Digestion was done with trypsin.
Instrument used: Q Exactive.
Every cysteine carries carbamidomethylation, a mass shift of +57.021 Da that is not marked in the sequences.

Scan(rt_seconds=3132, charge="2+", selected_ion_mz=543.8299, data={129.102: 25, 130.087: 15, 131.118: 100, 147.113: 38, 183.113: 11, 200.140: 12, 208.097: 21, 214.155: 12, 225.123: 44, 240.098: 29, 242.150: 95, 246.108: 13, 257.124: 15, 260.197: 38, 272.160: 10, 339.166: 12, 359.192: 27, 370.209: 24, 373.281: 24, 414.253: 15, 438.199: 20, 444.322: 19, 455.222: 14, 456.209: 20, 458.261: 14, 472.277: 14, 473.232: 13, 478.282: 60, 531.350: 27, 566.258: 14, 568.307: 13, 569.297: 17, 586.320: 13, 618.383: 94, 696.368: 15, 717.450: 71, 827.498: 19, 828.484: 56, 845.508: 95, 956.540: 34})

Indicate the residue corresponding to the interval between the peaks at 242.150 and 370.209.
The peaks are 128.059 apart, matching glutamine (Q) with residue mass 128.059.

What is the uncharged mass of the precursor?
The calculation (m/z − 1.00728) × 2 returns 1085.645 Da.

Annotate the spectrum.
129.102 -> y1-18; 130.087 -> y1-17; 147.113 -> y1; 214.155 -> a2; 225.123 -> b2-17; 242.150 -> b2; 246.108 -> internal SSA; 257.124 -> internal QQ; 260.197 -> y2; 272.160 -> internal SAL; 359.192 -> internal SSAL; 370.209 -> b3; 373.281 -> y3; 414.253 -> y8-18^2+; 444.322 -> y4; 478.282 -> y9-18^2+; 531.350 -> y5; 618.383 -> y6; 696.368 -> b7-18; 717.450 -> y7; 827.498 -> y8-18; 828.484 -> y8-17; 845.508 -> y8; 956.540 -> y9-17

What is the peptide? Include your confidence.
IQQVSSALLK
Posterior probability: 99%
Could also be: none close

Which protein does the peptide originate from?
PII-like protein (GLB1, Q6T2D2), residues 83 to 92.

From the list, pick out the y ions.
y1, y2, y3, y4, y5, y6, y7 and y8.